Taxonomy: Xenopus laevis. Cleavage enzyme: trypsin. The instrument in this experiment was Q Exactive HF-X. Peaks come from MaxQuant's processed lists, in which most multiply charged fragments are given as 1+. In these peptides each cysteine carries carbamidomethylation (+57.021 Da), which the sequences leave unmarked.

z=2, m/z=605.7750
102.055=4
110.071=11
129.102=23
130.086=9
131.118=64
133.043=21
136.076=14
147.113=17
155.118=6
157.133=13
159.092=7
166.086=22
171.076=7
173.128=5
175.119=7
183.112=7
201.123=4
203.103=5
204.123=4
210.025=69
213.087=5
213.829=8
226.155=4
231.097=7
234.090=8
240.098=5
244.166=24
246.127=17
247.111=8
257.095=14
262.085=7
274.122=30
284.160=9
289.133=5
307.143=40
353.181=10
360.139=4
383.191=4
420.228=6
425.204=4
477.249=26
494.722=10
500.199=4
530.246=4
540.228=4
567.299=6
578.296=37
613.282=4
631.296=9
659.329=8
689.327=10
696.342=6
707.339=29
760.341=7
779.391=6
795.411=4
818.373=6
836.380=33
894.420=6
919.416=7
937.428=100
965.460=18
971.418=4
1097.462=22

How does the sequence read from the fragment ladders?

The precursor, m/z 605.7750 with charge state 2+, has neutral mass 1209.535 Da.

y ladder (C-terminus first), start = water + proton (19.018):
y1 147.113: +128.095 = K
y2 307.143: +160.030 = C(+57.02)
y3 420.228: +113.085 = L/I
y4 477.249: +57.021 = G
y5 578.296: +101.047 = T
y6 707.339: +129.043 = E
y7 836.380: +129.041 = E
y8 937.428: +101.048 = T
y9 1097.462: +160.034 = C(+57.02)
From the last y ion to the whole peptide (MH+): 113.08 = L/I

The match is LCTEETGLCK (calculated mass 1209.537 Da). Telling L from I takes more than these masses.

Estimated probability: 0.99
What each peak is: 147.11 = y1; 307.14 = y2; 420.23 = y3; 477.25 = y4; 578.30 = y5; 707.34 = y6; 836.38 = y7; 937.43 = y8; 1097.46 = y9; 274.12 = b2; 129.10 = y1-H2O; 130.09 = y1-NH3; 289.13 = y2-H2O; 689.33 = y6-H2O; 818.37 = y7-H2O; 919.42 = y8-H2O; 540.23 = y9-H2O²⁺; 246.13 = a2; 203.10 = int TE-CO; 213.09 = int TE-H2O; 231.10 = int TE; 234.09 = int CT-CO; 262.09 = int CT; 360.14 = int TEE; 102.06 = immonium E; 133.04 = immonium C(cam)